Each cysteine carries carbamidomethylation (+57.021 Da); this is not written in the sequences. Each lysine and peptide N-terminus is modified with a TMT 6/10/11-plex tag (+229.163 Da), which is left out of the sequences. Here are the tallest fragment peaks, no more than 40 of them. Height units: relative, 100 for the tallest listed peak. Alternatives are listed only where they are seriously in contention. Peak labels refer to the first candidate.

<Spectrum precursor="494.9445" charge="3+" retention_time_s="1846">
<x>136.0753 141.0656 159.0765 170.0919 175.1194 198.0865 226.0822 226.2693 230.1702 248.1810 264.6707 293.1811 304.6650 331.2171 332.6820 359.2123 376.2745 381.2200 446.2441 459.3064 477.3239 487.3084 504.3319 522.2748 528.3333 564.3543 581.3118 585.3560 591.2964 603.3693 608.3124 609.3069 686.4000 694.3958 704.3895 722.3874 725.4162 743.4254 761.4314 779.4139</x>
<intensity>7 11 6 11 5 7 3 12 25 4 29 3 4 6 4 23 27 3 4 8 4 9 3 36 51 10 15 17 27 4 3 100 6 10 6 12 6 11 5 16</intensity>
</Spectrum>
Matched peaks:
mz,ion
609.3069,b3+
522.2748,b2+
376.2745,y1+
591.2964,b3-H2O+
230.1702,cleaved tag
359.2123,b1+
581.3118,a3+
722.3874,b4+
743.4254,y4-H2O+
694.3958,a4+
487.3084,y2-NH3+
136.0753,imm(Y)
331.2171,a1+
761.4314,y4+
504.3319,y2+
381.2200,y4++
Peptide: EYSIEQQK
Estimated probability: 0.75
Not ruled out: anything else 0.25
Observed mass: 1481.812 Da

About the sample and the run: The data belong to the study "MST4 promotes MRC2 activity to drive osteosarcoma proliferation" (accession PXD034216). Sample: Homo sapiens. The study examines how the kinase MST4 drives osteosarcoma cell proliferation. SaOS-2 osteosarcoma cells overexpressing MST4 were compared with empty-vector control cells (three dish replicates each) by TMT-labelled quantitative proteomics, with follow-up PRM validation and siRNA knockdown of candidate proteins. Experimental condition: strain: SaOS-2; material: osteosarcoma cells; tmt mix: MST4 overexpression and empty vector control, three replicates each. The digesting enzyme was trypsin. The mass spectrometer used was Orbitrap Fusion, with HCD as the fragmentation method.